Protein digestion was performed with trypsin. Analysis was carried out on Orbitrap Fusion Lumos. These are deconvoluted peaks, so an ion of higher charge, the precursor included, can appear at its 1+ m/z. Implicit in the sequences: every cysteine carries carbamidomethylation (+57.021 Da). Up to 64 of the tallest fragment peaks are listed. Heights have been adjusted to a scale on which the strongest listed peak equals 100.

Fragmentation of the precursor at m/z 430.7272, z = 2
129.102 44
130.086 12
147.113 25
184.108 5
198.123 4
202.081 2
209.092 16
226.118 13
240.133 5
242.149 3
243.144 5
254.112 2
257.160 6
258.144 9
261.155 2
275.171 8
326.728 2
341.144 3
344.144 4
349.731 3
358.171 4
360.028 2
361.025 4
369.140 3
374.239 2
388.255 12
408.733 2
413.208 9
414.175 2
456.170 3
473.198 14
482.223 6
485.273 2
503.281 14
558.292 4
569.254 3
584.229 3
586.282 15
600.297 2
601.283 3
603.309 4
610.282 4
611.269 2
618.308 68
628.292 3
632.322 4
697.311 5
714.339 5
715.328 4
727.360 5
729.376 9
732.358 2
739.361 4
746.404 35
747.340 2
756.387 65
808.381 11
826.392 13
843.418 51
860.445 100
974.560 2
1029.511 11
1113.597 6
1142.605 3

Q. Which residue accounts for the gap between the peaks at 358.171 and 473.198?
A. The residue mass of aspartate (D) is 115.027, which matches the gap of 115.027.

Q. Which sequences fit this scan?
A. NKDDIQK, 0.99

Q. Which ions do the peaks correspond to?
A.
- y1-H2O, 129.102
- y1-NH3, 130.086
- y1, 147.113
- b2-NH3, 226.118
- b2, 243.144
- y2-H2O, 257.160
- y2-NH3, 258.144
- y2, 275.171
- b3-NH3, 341.144
- internal DDI, 344.144
- b3, 358.171
- y3, 388.255
- b4-NH3, 456.170
- b4, 473.198
- y4-H2O, 485.273
- y4, 503.281
- b5-NH3, 569.254
- b5, 586.282
- y5-H2O, 600.297
- y5-NH3, 601.283
- y5, 618.308
- b6-NH3, 697.311
- b6, 714.339
- y6-NH3, 729.376
- y6, 746.404
- prec, 860.445

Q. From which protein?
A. Myosin-10 (Myh10, Q61879), residues 72 to 78 (other genes whose proteins hold it: 1).

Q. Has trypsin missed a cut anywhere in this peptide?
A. n = 1; after K2.